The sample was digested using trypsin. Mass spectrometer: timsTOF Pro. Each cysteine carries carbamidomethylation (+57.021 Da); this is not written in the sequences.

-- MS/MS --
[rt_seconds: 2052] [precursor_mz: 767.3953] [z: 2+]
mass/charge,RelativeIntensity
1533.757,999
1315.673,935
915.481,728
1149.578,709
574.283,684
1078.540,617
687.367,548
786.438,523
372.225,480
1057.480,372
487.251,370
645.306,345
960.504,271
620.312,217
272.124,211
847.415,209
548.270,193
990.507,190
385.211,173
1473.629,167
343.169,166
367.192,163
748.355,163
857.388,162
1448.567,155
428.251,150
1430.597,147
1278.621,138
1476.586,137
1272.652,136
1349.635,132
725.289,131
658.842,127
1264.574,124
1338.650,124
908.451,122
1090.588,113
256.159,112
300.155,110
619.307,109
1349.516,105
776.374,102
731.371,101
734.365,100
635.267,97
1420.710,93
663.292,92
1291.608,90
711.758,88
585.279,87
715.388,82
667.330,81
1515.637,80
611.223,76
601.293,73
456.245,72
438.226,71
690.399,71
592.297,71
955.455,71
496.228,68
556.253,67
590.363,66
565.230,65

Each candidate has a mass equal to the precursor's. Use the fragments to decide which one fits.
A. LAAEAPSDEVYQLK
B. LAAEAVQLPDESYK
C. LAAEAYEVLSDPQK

Pick C, LAAEAYEVLSDPQK. The b and y ion matches total 7 for A, 7 for B and 16 for C.

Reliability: near certain, 99%
Ion assignments: 272.124 = int. AAE, 367.192 = b4-H2O, 372.225 = y3, 385.211 = b4, 428.251 = a5, 456.245 = b5, 487.251 = y4, 574.283 = y5, 601.293 = b6-H2O, 619.307 = b6, 687.367 = y6, 748.355 = b7, 786.438 = y7, 847.415 = b8, 915.481 = y8, 960.504 = b9, 1078.540 = y9, 1149.578 = y10, 1278.621 = y11, 1420.710 = y13